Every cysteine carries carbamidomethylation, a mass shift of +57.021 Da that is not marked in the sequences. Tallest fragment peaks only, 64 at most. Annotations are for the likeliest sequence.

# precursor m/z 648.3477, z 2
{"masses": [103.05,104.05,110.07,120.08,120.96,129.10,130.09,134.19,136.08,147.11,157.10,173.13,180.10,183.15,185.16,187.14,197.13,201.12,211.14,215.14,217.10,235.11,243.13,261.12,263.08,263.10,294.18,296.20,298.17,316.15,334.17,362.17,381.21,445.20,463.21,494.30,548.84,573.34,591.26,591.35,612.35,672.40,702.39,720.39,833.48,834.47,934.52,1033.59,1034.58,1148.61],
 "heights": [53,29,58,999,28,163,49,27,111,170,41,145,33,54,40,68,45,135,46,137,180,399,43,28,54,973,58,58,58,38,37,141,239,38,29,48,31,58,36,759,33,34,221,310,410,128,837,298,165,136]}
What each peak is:
imm. F	120.08
y_1-H2O	129.10
y_1-NH3	130.09
y_1	147.11
VT-CO internal	173.13
PL-CO internal	183.15
TL-CO internal	187.14
TL-H2O internal	197.13
VT internal	201.12
PL internal	211.14
TL internal	215.14
a_2	235.11
LE internal	243.13
b_2	263.10
y_2	294.18
PLS internal	298.17
DVT internal	316.15
a_3	334.17
b_3	362.17
y_3	381.21
b_4-H2O	445.20
b_4	463.21
y_4	494.30
y_5-H2O	573.34
y_5	591.35
y_6-H2O	702.39
y_6	720.39
y_7	833.48
y_8	934.52
y_9	1033.59
y_10	1148.61
Assignment: FDVTLEPLSFK
Chance of being right: 0.99
Mods: none
Elemental formula: C62H94N12O18
Calculated monoisotopic mass: 1294.6809 Da
Precursor mass error: -0.0 ppm
Matched intensity: 86%
Source protein: Coagulation factor XIII A chain (F13A1, P00488)
Position in protein: 574-584
Neutral mass: 1294.681 Da
Order not fixed by the main ion series: none

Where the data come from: The sample was obtained from Homo sapiens. The sample: fraction: 02. Fragmentation type: HCD.